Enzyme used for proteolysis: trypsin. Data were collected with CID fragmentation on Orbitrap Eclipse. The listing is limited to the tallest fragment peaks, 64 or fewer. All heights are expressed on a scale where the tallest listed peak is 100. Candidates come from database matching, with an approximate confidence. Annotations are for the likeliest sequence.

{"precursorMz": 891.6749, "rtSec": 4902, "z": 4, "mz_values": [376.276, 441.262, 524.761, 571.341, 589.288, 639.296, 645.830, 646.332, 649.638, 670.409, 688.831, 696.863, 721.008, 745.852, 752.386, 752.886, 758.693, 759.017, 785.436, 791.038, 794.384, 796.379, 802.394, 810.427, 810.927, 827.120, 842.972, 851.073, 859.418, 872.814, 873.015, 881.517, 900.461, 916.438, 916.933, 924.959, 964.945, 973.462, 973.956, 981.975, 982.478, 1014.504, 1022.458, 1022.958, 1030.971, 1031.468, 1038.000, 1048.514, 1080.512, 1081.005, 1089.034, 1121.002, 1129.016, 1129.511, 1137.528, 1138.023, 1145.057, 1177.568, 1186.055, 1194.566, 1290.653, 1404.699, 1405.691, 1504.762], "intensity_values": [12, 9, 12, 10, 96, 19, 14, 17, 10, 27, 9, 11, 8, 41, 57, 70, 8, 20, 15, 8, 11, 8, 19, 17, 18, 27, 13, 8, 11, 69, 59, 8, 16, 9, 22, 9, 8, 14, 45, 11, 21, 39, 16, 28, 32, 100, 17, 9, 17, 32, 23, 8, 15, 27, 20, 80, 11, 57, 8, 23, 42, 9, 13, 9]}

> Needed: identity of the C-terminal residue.
K = lysine.

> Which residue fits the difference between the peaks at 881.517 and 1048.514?
Gap: 166.997 | Match: serine (S) with phosphorylation | Residue mass: 166.998

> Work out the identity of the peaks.
376.276 is y1, 881.517 is y5, 441.262 is y5^2, 1048.514 is y6, 524.761 is y6^2, 639.296 is y8^2, 688.831 is y9^2, 745.852 is y10^2, 802.394 is y11^2, 859.418 is y12^2, 916.438 is y13^2, 973.462 is y14^2, 1030.971 is y15^2, 1080.512 is y16^2, 1137.528 is y17^2, 758.693 is y17^3, 796.379 is y18^3, 571.341 is b3, 670.409 is b4, 785.436 is b5, 900.461 is b6, 1014.504 is b7, 1177.568 is b8, 1290.653 is b9, 1404.699 is b10, 696.863 is y10-98^2, 810.427 is y12-98^2, 964.945 is y14-17^2, 981.975 is y15-98^2, 1022.458 is y15-17^2, 1129.016 is y17-17^2, 810.927 is y12-98^2 13C, 982.478 is y15-98^2 13C, 1022.958 is y15-17^2 13C, 1081.005 is y16^2 13C, 1129.511 is y17-17^2 13C, 1405.691 is b10 13C

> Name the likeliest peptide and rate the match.
[TMT6plex]-NINVDDNYINVDNNNINVNDS[Phospho]PRHDK[TMT6plex]
Conf.: near certain, 99%

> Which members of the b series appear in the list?
b3, b4, b5, b6, b7, b8, b9 and b10.

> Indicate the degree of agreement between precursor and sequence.
Theoretical m/z = 891.6784, thus error = -3.9 ppm.

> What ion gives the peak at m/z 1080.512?
The ion observed at m/z 1080.512 is y16^2. It represents the last 16 residues (VDNNNINVNDSPRHDK), charge 2+.